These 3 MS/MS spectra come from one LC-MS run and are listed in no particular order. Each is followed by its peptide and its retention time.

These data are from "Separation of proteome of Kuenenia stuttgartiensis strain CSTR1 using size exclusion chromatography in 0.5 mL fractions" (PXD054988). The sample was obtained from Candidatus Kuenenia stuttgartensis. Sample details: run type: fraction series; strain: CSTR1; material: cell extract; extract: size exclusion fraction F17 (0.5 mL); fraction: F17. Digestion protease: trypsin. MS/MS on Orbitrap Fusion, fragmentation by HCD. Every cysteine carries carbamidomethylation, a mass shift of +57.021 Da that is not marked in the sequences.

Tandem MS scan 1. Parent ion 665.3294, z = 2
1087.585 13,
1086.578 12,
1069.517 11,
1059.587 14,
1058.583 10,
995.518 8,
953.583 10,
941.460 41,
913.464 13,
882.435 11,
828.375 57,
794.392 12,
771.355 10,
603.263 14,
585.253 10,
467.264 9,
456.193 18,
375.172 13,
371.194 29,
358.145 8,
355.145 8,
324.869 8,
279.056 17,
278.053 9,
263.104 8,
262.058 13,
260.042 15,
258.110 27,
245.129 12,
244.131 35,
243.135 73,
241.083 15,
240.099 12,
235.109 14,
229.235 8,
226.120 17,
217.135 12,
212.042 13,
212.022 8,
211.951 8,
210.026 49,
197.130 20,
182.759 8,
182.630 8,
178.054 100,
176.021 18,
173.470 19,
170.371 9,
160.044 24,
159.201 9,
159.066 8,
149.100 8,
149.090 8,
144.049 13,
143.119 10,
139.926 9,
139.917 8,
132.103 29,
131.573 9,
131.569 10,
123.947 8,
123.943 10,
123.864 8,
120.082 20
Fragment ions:
132.103	y1
245.129	b2
603.263	b5
771.355	b7
828.375	b8
941.460	b9
1069.517	b10
243.135	y2-H2O
371.194	y3-H2O
585.253	b5-H2O
217.135	a2
913.464	a9
226.120	internal PAG
355.145	internal PPC
456.193	internal PPCT
467.264	internal PAGIQ
120.082	immonium F
Suggested sequence: FPPCTPAGIQEL, probability 0.99
RT: 29.2 min

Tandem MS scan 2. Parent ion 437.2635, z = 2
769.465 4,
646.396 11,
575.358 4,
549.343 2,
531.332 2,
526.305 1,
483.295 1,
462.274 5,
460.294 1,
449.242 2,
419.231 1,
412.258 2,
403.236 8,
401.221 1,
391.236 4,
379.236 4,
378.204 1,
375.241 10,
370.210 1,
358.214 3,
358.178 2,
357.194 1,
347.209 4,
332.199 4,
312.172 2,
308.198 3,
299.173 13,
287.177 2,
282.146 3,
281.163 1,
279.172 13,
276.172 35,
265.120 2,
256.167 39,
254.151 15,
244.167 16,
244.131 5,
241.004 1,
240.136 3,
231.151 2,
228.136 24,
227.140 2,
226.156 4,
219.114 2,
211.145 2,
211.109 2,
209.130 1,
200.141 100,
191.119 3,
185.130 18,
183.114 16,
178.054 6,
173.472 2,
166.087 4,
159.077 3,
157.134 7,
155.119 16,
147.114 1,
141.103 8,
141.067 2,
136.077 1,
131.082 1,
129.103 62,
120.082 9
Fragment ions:
244.167	y2
391.236	y3
462.274	y4
575.358	y5
646.396	y6
228.136	b2
299.173	b3
412.258	b4
483.295	b5
226.156	y2-H2O
227.140	y2-NH3
211.109	b2-NH3
281.163	b3-H2O
282.146	b3-NH3
200.141	a2
256.167	internal ALA
332.199	internal LAF
347.209	internal AFK
403.236	internal ALAF
460.294	internal LAFK
120.082	immonium F
Suggested sequence: NIALAFKP, probability 0.98
RT: 24.0 min

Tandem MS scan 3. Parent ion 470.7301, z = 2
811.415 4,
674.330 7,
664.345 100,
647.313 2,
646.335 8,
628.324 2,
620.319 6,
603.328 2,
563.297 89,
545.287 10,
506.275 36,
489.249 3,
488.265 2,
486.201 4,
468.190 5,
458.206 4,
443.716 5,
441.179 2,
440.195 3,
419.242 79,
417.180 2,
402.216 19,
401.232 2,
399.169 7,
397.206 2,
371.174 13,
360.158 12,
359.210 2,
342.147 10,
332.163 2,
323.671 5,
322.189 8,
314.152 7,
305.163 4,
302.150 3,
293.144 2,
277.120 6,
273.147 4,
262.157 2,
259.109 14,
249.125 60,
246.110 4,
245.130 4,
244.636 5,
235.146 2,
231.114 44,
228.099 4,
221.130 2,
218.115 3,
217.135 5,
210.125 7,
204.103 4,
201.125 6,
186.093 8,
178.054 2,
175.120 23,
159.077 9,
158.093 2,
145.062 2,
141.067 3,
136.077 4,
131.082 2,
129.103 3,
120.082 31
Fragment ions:
175.120	y1
322.189	y2
419.242	y3
506.275	y4
563.297	y5
664.345	y6
811.415	y7
277.120	b2
158.093	y1-NH3
305.163	y2-NH3
401.232	y3-H2O
402.216	y3-NH3
488.265	y4-H2O
489.249	y4-NH3
244.636	y4-H2O²⁺
245.130	y4-NH3²⁺
545.287	y5-H2O
273.147	y5-H2O²⁺
646.335	y6-H2O
647.313	y6-NH3
323.671	y6-H2O²⁺
397.206	y7-H2O²⁺
259.109	b2-H2O
360.158	b3-H2O
417.180	b4-H2O
249.125	a2
131.082	internal TG-CO
141.067	internal TG-H2O
145.062	internal GS
159.077	internal TG
228.099	internal TGS-H2O
246.110	internal TGS
314.152	internal SPF-H2O
332.163	internal SPF
120.082	immonium F
Suggested sequence: EFTGSPFR, probability 0.99
RT: 20.6 min